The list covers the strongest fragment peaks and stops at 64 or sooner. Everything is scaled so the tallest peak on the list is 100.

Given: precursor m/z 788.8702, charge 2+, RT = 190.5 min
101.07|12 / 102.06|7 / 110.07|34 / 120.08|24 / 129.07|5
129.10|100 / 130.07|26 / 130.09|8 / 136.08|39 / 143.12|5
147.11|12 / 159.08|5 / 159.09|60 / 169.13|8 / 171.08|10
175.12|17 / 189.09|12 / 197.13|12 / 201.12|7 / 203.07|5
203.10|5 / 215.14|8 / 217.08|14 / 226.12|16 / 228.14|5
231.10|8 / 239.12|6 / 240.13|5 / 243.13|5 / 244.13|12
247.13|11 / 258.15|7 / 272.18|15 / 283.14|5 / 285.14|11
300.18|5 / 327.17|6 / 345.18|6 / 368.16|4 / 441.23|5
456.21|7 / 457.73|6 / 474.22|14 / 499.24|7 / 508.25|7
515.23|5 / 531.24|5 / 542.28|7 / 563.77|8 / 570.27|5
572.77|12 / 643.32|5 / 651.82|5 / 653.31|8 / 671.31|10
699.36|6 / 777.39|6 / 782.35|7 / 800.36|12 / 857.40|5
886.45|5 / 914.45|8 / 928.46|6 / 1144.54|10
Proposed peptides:
  TDKEGVFHTEWLD (prob. 99%)
Modified residues: none; Molecular formula: C71H101N17O24; Calculated monoisotopic mass: 1575.7205 Da; Share of listed intensity explained: 41%; Bond coverage: 9 of 12; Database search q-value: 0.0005; Observed mass: 1575.726 Da; Order not fixed by the main ion series: T1-D2, V6-F7, L12-D13
Peak labels: y2 (247.13), y6 (800.36), b2 (217.08), b3 (345.18), b4 (474.22), b5 (531.24), b7 (777.39), b8 (914.45), b8^2 (457.73), b9^2 (508.25), b10 (1144.54), b10^2 (572.77), y6-H2O (782.35), b3-H2O (327.17), b4-H2O (456.21), b9-H2O^2 (499.24), b10-H2O^2 (563.77), a2 (189.09), a8 (886.45), int HTE (368.16), int GVFH (441.23), int FHTE (515.23), Imm-E (102.06), Imm-H (110.07), Imm-F (120.08), Imm-W (159.09)

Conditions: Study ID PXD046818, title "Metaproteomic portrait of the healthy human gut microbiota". Fecal samples from existing datasets; LC-MS/MS data-dependent label-free acquisition on Orbitrap instruments, no subcellular or offline peptide fractionation; preparation per original studies. Proteolytic enzyme: trypsin. For these measurements the instrument was orbitrap and fragmentation was done by HCD.